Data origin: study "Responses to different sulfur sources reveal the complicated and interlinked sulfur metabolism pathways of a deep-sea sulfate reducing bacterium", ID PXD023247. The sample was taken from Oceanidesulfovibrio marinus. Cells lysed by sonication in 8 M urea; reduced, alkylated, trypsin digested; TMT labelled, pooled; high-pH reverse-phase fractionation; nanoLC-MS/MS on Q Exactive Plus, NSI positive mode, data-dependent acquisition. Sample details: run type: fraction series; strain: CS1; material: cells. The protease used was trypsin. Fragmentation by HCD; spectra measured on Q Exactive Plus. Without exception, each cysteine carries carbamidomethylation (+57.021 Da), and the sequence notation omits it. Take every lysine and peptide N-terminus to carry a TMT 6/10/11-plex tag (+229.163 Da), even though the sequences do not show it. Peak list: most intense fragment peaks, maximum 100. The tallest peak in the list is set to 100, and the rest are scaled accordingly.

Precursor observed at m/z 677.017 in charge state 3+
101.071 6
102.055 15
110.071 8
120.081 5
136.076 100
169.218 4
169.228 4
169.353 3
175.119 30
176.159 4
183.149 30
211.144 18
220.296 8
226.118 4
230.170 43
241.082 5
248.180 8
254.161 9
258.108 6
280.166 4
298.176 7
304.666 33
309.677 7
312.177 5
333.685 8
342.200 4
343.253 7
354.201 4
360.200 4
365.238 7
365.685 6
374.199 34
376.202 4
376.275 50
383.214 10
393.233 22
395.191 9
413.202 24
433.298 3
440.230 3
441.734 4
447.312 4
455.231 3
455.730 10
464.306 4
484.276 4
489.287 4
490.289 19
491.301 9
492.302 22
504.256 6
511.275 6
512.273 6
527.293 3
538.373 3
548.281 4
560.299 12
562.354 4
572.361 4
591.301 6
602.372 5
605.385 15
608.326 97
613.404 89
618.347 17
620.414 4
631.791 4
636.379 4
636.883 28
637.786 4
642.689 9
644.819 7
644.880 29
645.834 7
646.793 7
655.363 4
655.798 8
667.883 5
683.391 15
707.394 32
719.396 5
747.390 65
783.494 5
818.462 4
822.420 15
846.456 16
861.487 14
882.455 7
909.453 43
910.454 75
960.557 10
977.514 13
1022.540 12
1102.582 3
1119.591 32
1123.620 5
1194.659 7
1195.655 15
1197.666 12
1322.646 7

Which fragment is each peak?
immonium Q 101.071; immonium E 102.055; immonium H 110.071; immonium Y 136.076; y1 175.119; internal PL-CO 183.149; internal PL 211.144; internal PQ 226.118; tag ion 230.170; internal QE 258.108; internal PLS-H2O 280.166; internal PLS 298.176; y5++ 304.666; y2 312.177; b1 343.253; y6++ 354.201; y3 383.214; internal PLSD 413.202; y8++ 455.231; b2 490.289; y4 511.275; internal PLSDV 512.273; y10++ 560.299; y5-NH3 591.301; y5 608.326; b3 618.347; b4-CH4SO 683.391; y6 707.394; a4 719.396; b4 747.390; y7 822.420; b5-CH4SO 846.456; a5 882.455; y8 909.453; b5 910.454; y9 1022.540; b7-H2O 1102.582; y10 1119.591; b9 1322.646

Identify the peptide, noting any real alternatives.
IM[Oxidation]QEYPLSDVPQAHR
Reliability: very high, 99%
Competing matches: n/a

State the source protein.
Quinone oxidoreductase (E8L03_10245, A0ABX6NHS4), residues 295 to 309.